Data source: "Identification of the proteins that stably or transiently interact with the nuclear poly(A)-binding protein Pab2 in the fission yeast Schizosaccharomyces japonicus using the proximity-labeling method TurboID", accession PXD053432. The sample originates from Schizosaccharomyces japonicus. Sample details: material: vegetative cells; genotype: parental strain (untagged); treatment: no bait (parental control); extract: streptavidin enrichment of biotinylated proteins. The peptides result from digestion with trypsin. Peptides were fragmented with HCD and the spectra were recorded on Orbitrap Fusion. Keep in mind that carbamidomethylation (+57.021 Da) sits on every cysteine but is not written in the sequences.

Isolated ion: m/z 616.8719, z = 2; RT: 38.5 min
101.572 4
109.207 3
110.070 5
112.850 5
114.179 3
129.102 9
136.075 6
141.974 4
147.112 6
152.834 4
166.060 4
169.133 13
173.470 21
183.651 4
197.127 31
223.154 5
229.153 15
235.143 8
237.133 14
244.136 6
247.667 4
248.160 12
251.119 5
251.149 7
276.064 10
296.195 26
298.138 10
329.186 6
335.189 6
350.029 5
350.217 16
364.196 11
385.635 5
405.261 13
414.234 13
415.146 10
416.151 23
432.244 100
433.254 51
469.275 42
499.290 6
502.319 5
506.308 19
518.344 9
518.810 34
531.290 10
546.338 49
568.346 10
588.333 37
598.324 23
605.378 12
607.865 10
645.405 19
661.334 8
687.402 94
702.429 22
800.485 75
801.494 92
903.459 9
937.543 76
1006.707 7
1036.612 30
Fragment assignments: y1 +K = 147.112, y2 +T = 248.160, y3 +S = 335.189, y4 +P = 432.244, y6 +GV = 588.333, y7 +V = 687.402, y8 +I = 800.485, y9 +H = 937.543, y9(2+) = 469.275, y10 +V = 1036.612, y10(2+) = 518.810, y11(2+) +V = 568.346, b2 +PV = 197.127, b3 +V = 296.195, b4 +H = 433.254, b5 +I = 546.338, b6 +V = 645.405, b7 +G = 702.429, b8 +V = 801.494, y1-H2O = 129.102, y4-H2O = 414.234, a2 = 169.133, a4 = 405.261, a5 = 518.344, p-H2O(2+) = 607.865, int HI-CO = 223.154, int VH = 237.133, int HI = 251.149, int VHI = 350.217, H immonium = 110.070
ID: PVVHIVGVPSTK - near certain, 99%
Modifications: none
Elemental formula: C57H97N15O15
Calculated mass: 1231.7289 Da
Error: +0.3 ppm
Bonds covered: 11 of 11
Cleavage: one end was not made by the enzyme
Order not shown by the fragments: none